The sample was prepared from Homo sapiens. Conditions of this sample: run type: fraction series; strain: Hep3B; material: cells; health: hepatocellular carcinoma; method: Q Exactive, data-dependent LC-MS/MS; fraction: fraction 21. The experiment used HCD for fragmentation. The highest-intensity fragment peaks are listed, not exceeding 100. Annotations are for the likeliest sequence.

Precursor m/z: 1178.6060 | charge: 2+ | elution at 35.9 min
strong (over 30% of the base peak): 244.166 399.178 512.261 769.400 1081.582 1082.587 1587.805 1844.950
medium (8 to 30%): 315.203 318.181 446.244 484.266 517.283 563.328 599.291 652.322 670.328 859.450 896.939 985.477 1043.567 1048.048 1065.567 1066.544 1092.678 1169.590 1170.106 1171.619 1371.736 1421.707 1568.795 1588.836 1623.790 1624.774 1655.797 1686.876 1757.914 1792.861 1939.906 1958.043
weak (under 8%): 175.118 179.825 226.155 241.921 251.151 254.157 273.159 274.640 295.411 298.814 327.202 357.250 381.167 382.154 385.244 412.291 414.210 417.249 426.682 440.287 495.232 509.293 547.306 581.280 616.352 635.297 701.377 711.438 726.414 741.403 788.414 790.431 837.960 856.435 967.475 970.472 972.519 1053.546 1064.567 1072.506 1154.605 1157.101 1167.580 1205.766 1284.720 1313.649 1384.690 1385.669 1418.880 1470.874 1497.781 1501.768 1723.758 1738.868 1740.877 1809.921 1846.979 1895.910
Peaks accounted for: b3 399.178, y2 244.166, y15 1587.805, b7 769.400, y18 1844.950, b4 512.261, b6 670.328, prec-NH3^2 1170.106, y5 517.283, y13 1371.736, y16 1686.876, y10 1043.567, y8 859.450, y3 315.203, y17 1757.914, prec-H2O^2 1169.590, y11 1171.619, y20^2 1048.048, b6-H2O 652.322, a4 484.266, y4 446.244, b5 599.291, b9 985.477, y19 1958.043, y6 616.352, b14 1497.781, y9 972.519, b13 1384.690, b3-H2O 381.167, y12 1284.720, b16 1740.877, b11-H2O 1167.580, b3-NH3 382.154, b12 1313.649, b8 856.435, y11-NH3 1154.605, int HL 251.151, b10 1072.506, b4-NH3 495.232, b9-H2O 967.475, b5-H2O 581.280, y2-H2O 226.155, a7 741.403
Interpretation: FNHLSAVSESIQALGWVAMAPK - very strong, 99%
Modifications: none | Calculated mass: 2355.2045 Da | Precursor error: -3.0 ppm | Bond coverage: 18 of 21 | Source protein: Adenylyl cyclase-associated protein 1 (CAP1, Q01518) | Residues: 128-149 | Organism: Homo sapiens | Order not shown by the fragments: F1-N2, G15-W16, P21-K22